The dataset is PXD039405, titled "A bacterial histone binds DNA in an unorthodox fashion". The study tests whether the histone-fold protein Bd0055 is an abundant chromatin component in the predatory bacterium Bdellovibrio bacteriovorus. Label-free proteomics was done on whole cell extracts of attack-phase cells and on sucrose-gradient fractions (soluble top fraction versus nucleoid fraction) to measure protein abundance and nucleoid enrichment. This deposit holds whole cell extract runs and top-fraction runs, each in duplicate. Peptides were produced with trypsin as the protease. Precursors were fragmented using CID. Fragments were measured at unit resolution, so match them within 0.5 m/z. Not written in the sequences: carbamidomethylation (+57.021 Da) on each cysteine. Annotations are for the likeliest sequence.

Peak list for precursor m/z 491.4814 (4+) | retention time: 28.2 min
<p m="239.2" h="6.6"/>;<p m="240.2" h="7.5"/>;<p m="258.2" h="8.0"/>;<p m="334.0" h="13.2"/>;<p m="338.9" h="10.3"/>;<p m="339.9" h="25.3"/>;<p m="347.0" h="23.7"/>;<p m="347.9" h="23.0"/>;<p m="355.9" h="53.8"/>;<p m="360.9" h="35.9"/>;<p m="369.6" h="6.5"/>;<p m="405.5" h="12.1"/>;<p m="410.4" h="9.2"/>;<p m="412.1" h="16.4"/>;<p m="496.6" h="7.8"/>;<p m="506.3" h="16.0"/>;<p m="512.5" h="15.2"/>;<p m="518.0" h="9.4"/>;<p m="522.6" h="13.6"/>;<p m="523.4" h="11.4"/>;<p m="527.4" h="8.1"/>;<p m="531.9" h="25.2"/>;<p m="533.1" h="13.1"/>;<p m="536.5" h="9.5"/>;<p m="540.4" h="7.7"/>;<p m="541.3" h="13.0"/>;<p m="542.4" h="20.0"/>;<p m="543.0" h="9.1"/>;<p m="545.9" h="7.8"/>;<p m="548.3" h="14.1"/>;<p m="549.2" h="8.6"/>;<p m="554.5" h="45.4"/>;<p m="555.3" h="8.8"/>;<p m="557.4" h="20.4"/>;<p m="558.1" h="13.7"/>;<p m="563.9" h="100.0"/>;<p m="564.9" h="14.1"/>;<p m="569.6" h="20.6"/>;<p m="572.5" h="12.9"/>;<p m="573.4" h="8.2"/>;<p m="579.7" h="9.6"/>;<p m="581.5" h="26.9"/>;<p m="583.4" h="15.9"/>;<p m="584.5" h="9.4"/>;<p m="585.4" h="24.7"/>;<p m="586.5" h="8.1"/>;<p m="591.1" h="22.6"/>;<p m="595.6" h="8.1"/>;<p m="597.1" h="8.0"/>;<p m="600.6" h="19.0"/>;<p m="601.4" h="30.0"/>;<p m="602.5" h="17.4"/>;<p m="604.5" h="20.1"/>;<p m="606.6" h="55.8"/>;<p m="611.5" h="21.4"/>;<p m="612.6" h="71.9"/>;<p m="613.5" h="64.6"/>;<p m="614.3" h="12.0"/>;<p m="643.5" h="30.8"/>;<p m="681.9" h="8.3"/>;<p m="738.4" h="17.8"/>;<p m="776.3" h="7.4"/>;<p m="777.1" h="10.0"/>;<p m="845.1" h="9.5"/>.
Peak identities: y3 +HQK 412.1 | y4 +E 541.3 | y8++ 506.3 | y9++ +D 563.9 | y11++ +HV 681.9 | b5 601.4 | b6 +H 738.4 | b6++ 369.6 | b9++ +VDA 512.5 | b11++ +M[+15.9949]D 643.5 | b14++ +HEH 845.1 | b15+++ +Q 606.6 | b5-H2O 583.4
Candidate sequences: {"ERLTTHVDAM[+15.9949]DHEHQK": 0.99}
Mods: oxidation on M10
Formula: C80H127N27O29S
Precursor error: -2.5 ppm
Protein match: Hemerythrin-like domain-containing protein (B9G79_01835, A0A1Z3N4Q9)
Organism: Bdellovibrio bacteriovorus
Neutral mass: 1961.896 Da